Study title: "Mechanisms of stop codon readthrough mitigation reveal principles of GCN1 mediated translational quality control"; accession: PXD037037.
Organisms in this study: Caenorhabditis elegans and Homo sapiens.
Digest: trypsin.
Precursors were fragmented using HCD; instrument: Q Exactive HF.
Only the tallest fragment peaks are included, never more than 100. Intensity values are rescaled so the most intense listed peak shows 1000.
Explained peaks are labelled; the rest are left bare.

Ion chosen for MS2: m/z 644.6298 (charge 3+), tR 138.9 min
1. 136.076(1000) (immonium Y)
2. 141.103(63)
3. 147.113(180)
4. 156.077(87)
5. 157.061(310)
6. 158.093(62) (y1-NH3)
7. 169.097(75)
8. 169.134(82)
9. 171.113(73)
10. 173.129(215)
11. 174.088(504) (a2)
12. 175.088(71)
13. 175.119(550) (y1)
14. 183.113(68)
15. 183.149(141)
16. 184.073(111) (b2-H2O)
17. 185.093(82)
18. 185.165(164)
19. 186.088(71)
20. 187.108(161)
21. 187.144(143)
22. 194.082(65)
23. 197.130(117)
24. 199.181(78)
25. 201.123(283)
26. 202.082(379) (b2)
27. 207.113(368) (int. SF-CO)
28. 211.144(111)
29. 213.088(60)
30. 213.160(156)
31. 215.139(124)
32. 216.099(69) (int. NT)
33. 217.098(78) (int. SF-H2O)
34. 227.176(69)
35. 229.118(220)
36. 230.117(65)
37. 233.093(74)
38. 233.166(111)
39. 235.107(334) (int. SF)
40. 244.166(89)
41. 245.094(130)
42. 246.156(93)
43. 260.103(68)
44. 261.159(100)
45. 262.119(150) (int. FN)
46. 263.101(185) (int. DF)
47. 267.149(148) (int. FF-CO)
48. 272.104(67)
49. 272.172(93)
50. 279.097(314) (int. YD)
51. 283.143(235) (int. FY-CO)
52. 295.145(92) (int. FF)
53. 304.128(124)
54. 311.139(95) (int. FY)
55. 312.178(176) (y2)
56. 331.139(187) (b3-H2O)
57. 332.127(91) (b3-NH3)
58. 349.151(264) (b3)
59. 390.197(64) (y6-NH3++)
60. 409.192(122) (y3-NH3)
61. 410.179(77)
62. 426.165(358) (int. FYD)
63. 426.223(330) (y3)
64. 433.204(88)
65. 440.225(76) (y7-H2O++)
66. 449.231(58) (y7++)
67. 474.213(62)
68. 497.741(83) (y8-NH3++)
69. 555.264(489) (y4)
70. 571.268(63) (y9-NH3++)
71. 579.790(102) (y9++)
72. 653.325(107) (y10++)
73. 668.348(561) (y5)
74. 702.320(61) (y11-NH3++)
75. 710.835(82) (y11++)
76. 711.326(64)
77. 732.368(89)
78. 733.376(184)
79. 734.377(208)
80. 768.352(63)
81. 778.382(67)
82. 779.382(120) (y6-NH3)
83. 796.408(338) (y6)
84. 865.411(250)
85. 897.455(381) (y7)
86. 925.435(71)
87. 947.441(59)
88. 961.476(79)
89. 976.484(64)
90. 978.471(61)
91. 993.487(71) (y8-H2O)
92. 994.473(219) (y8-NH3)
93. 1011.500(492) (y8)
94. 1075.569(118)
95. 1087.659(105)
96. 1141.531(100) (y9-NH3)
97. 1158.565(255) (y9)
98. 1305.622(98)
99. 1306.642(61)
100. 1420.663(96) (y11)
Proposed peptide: NSFYDFFNTQIENHR, confident, 99%
PTMs: none | Formula: C87H118N24O27 | Theoretical neutral mass: 1930.8598 Da | Backbone bonds with an ion: 13 of 14 | Protein match: CYtochrome P450 family (cyp-33c7, O16673) | Taxon: Caenorhabditis elegans | Precursor neutral mass: 1930.868 Da